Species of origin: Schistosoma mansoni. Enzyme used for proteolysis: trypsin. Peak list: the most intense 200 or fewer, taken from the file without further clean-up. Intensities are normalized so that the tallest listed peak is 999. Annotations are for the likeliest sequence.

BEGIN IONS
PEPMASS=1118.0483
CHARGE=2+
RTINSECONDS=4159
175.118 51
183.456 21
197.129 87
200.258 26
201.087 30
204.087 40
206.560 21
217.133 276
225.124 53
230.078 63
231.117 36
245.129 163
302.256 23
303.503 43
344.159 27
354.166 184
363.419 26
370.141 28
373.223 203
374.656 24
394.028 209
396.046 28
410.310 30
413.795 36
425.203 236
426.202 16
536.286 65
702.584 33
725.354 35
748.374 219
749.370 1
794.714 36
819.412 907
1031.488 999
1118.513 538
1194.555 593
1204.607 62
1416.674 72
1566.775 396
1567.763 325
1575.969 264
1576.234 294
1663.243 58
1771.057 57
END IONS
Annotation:
175.118 y1 +R
748.374 y8
819.412 y9 +A
1031.488 y11 +PD
1194.555 y12 +Y
1566.775 y15 +PFK
225.124 b2 +[Gln->pyro-Glu]-QI
354.166 b3 +E
425.203 b4 +A
1204.607 b10
1416.674 b12 +PD
197.129 a2
201.087 int. EA
217.133 int. PF-CO
245.129 int. PF
373.223 int. PFK
536.286 int. PFKY
426.202 b4 M+1
First choice: [Gln->pyro-Glu]-QIEAPFPFKYPDAPGGAAYGR
Probability correct: 90%
Also possible: none close
Modified residues: cyclisation to pyroglutamate on the N-terminus
Share of listed intensity explained: 67%
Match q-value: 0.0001
Protein match: NADH dehydrogenase [ubiquinone] 1 beta subcomplex subunit 9 (G4VNA0)
Location: 78-98
Taxon: Schistosoma mansoni
Measured neutral mass: 2234.082 Da
Residues whose order the peaks leave open: Q1-I2, P5-F6, P7-K9, P11-D12, P14-G20